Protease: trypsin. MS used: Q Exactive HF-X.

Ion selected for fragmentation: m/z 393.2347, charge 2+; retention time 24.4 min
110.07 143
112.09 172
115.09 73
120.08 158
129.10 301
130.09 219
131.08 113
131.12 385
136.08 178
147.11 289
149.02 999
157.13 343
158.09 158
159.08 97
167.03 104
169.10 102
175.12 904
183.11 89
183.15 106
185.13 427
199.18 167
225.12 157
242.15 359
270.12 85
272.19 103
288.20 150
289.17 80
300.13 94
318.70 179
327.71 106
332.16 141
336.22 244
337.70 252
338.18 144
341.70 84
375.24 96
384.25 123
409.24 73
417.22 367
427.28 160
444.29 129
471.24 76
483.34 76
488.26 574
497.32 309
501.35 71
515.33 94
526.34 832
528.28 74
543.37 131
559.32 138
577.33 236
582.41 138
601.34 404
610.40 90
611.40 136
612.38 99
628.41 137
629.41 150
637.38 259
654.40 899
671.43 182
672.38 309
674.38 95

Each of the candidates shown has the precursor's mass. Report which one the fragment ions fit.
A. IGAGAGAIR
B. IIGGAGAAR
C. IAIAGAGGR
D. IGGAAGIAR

Option C, IAIAGAGGR. b and y ions matched in the spectrum: 4 for A, 2 for B, 6 for C and 2 for D.

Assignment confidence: 99%
Peak labels:
175.12  y1
417.22  y5
488.26  y6
601.34  y7
672.38  y8
185.13  b2
158.09  y1-NH3
157.13  a2
242.15  int IAG
112.09  immonium R-NH3